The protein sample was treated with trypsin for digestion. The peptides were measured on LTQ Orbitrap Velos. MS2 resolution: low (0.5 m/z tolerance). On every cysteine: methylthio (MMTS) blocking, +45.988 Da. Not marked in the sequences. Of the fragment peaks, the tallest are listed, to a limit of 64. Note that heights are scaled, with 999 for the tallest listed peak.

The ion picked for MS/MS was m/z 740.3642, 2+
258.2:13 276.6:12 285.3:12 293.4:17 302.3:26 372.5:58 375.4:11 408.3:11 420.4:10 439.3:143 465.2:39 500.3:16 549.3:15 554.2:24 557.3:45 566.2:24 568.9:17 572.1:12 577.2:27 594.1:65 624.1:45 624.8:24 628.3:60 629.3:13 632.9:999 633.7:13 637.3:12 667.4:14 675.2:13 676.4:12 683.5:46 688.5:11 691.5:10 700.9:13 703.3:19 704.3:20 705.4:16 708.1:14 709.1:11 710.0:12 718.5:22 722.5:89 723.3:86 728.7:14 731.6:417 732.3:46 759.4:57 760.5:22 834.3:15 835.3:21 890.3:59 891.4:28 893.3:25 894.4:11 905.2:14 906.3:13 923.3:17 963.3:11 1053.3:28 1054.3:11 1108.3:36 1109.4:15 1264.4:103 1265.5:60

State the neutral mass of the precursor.
The neutral mass is 1478.714 Da, from (m/z − 1.00728) × 2.

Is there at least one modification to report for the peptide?
Negative.

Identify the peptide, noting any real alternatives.
NTPNYMMAGKPQK
Chance of being right: 90%
Lower-ranked matches: none

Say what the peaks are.
557.3	y5
628.3	y6
629.3	y6 M+1
632.9	y11++
683.5	y12++
731.6	precursor-H2O++
759.4	y7
760.5	y7 M+1
835.3	b7-NH3
890.3	y8
891.4	y8 M+1
1053.3	y9
1054.3	y9 M+1
1108.3	b10
1109.4	b10 M+1
1264.4	y11
1265.5	y11 M+1

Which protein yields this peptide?
Pyruvate kinase (BEMITA_LOCUS14266, A0A9P0CAQ9), residues 8 to 20.

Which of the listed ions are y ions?
y5, y6, y7, y8, y9, y11 and y12.

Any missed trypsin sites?
Zero missed sites.